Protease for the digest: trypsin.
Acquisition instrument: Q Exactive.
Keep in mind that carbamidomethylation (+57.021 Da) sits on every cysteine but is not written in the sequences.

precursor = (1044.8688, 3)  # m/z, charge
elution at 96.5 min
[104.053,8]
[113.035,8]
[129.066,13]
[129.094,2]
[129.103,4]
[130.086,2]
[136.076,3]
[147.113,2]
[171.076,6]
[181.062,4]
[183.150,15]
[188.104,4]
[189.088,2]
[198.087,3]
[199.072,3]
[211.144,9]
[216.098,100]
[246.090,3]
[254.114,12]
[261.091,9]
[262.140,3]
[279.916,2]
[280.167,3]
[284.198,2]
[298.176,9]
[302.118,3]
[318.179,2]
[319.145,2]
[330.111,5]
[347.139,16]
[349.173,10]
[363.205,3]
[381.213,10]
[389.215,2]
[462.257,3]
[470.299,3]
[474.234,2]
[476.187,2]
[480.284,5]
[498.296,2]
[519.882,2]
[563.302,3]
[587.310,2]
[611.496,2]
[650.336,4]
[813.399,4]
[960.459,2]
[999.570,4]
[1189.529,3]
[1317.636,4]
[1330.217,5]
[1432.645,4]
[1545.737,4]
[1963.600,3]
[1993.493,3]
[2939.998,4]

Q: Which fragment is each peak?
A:
ion	m/z
immonium M	104.053
y1-H2O	129.103
y1-NH3	130.086
immonium Y	136.076
y1	147.113
ST-H2O internal	171.076
PL-CO internal	183.150
a2	188.104
ST internal	189.088
b2-H2O	198.087
b2-NH3	199.072
PL internal	211.144
b2	216.098
NM internal	246.090
ME internal	261.091
y2	262.140
PLS-H2O internal	280.167
GIL internal	284.198
PLS internal	298.176
FGI internal	318.179
a3	319.145
b3-NH3	330.111
b3	347.139
y3	349.173
y4	462.257
ILDK internal	470.299
b4	476.187
PLSTV internal	498.296
y5	563.302
y6	650.336
y7	813.399
y8	960.459
y10	1189.529
y11	1317.636
y12	1432.645
y13	1545.737

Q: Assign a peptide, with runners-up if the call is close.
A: TNMEPLSTVFGILAILDKNDFYSTISDK
Posterior probability: 0.99
Competing matches: -

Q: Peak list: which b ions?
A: b2, b3 and b4.

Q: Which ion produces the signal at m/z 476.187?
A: m/z 476.187 represents b4, namely the first 4 residues (TNME), charge 1+.

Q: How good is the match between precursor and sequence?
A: Since the calculated m/z is 1044.8652, the error works out to +3.5 ppm.